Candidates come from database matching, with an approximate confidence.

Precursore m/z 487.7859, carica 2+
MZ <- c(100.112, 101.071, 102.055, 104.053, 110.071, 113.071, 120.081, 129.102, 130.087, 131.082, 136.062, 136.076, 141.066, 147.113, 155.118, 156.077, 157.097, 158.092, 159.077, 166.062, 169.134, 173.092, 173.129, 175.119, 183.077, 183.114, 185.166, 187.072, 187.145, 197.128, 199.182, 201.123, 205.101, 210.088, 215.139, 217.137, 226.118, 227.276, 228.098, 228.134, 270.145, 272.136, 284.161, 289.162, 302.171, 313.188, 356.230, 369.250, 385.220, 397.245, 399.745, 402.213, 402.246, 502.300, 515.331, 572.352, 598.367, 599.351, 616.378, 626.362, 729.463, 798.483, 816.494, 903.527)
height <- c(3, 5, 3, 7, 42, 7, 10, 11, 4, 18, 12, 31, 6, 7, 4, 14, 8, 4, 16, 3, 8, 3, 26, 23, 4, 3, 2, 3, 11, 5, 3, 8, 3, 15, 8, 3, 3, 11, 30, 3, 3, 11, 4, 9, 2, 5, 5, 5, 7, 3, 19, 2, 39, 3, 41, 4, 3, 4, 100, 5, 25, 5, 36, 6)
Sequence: ASSLTIINR (confidence 0.99)
Molecular formula: C41H75N13O14 | Calculated monoisotopic mass: 973.5556 Da | Bond coverage: 8 of 8 | Neutral mass: 973.557 Da
Ions assigned:
131.082 a_2
141.066 b_2-H2O
158.092 y_1-NH3
159.077 b_2
173.129 int SL-CO
175.119 y_1
183.114 int SL-H2O
187.145 int LT-CO
197.128 int LT-H2O
201.123 int SL
215.139 int LT
228.098 b_3-H2O
228.134 int IN
272.136 y_2-NH3
284.161 int SLT-H2O
289.162 y_2
302.171 int SLT
356.230 y_6-H2O(2+)
385.220 y_3-NH3
399.745 y_7-H2O(2+)
402.246 y_3
515.331 y_4
598.367 y_5-H2O
599.351 y_5-NH3
616.378 y_5
729.463 y_6
798.483 y_7-H2O
816.494 y_7
903.527 y_8

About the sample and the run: The digesting enzyme was trypsin. Peptide fragmentation: HCD.